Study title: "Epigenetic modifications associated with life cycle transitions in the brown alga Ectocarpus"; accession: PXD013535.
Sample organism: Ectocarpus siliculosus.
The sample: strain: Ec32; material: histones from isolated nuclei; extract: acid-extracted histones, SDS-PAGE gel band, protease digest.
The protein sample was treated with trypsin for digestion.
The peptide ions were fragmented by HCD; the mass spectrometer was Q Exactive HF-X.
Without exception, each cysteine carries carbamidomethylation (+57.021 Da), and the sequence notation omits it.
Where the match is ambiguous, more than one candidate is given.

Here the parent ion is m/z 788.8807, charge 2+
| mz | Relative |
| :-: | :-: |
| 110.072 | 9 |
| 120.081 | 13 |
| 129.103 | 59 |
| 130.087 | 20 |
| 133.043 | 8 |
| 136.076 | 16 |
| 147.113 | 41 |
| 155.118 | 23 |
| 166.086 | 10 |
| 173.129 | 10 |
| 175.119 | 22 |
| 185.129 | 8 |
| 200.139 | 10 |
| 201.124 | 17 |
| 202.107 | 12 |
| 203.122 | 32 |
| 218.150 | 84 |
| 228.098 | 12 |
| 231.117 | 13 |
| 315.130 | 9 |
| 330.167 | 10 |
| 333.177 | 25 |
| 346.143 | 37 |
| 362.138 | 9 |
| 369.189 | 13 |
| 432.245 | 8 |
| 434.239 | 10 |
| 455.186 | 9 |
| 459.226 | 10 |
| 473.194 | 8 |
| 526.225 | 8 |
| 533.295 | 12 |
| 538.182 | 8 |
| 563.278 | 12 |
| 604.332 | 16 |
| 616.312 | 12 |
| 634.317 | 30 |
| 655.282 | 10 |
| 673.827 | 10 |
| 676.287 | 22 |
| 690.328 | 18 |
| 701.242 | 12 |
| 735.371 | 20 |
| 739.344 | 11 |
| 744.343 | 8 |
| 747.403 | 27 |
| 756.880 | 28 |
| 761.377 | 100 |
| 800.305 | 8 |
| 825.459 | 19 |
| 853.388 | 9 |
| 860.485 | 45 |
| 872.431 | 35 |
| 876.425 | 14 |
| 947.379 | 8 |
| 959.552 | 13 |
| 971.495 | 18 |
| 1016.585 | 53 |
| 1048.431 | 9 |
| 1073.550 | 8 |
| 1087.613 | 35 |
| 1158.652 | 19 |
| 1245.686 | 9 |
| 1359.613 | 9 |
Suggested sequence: VMDLM[Oxidation]VHMATVDAK, 0.99
Calculated mass: 1575.7459 Da; Mass error: +0.6 ppm; Matched intensity: 43%; Bond coverage: 13 of 13; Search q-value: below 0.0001; Protein match: Glyceraldehyde-3-phosphate dehydrogenase (GAP, D7FSU9); Position in protein: 367-380; Species: Ectocarpus siliculosus; Observed mass: 1575.747 Da
Peak identities:
Imm-H	110.072
y1-H2O	129.103
y1-NH3	130.087
y1	147.113
y2-H2O	200.139
y2-NH3	201.124
a2	203.122
y2	218.150
b2	231.117
y3	333.177
b3	346.143
y4	432.245
b4	459.226
y5	533.295
y6	604.332
y11++	616.312
y12++	673.827
y7	735.371
y13++	739.344
precursor-CH4SO++	756.880
y8	872.431
y9	971.495
b12	1359.613